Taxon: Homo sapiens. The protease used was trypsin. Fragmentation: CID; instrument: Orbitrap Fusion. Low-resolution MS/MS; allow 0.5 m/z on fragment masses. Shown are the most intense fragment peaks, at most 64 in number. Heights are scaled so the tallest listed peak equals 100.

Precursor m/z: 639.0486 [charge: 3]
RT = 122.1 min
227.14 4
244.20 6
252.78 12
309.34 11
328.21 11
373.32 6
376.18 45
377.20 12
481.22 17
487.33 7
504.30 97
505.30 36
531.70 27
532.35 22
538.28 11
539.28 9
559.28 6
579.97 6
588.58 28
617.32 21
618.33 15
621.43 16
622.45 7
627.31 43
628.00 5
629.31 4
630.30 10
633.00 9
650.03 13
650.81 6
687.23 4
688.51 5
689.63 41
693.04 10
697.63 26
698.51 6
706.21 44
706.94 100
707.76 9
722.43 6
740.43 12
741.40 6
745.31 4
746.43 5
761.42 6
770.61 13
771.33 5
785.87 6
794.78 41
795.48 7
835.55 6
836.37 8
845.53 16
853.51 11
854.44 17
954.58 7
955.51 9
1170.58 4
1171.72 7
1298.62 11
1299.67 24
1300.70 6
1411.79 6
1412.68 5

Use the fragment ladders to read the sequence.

Charge 3+ and m/z 639.0486 put the neutral mass of the precursor at 1914.124 Da.

y ladder as read from the C-terminus, with water plus a proton (19.018) as the base:
y1 376.18: +357.16 = K(+229.16)
y2 504.30: +128.12 = Q
y3 617.32: +113.02 = L/I
y4 745.31: +127.99 = Q
MH+ - last y ion: 1169.82 = a gap, left open

b ladder (N-terminus first), start = proton (1.007):
b2 227.14: +226.13 = a gap that fits E + P, or L/I + L/I (order open)
b3 328.21: +101.07 = T
b5 538.28: +210.07 = a gap that fits L/I + P (order open)
b7 740.43: +202.15 = a gap that fits A + M, or D + S, or T + T (order open)
b8 853.51: +113.08 = L/I
b9 954.58: +101.07 = T
b11 1170.58: +216.00 = a gap that fits D + T, or E + S (order open)
b12 1298.62: +128.04 = Q
b13 1411.79: +113.17 = L/I
From the final b ion to the full peptide (MH+, water subtracted): 485.33 = a gap that fits K(+229.16) + Q (order open)

From these steps alone: <gap 226.13>T<gap 210.07><gap 202.15>LT<gap 216.00>QLQK[+229.1629]. L stands for leucine or isoleucine, which have the same mass.

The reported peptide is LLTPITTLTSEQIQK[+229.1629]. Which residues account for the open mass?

LL weighs 226.168, for the gap of 226.13.
PI weighs 210.137, for the gap of 210.07.
TT weighs 202.095, for the gap of 202.15.
SE weighs 216.075, for the gap of 216.00.
Whole peptide: calculated 1914.124 Da, measured 1914.124.

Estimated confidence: almost certain
Annotated peaks:
b2	227.14
y2²⁺	252.78
y3²⁺	309.34
b3	328.21
y4²⁺	373.32
y1	376.18
y1 isotope	377.20
y6²⁺	481.22
y2-NH3	487.33
y2	504.30
y2 isotope	505.30
y7²⁺	531.70
b5	538.28
y8²⁺	588.58
y3	617.32
b6-H2O	621.43
b6-H2O isotope	622.45
y9-NH3²⁺ or y9-H2O²⁺	630.30
prec-H2O³⁺	633.00
b12²⁺	650.03
y10²⁺	689.63
b13-H2O²⁺	697.63
b13²⁺	706.21
b7-H2O	722.43
b7	740.43
b7 isotope	741.40
y4	745.31
b14-H2O²⁺	761.42
b14²⁺	770.61
y12²⁺	794.78
b8-H2O	835.55
b8	853.51
b9	954.58
b11	1170.58
b12	1298.62
b13	1411.79
b13 isotope	1412.68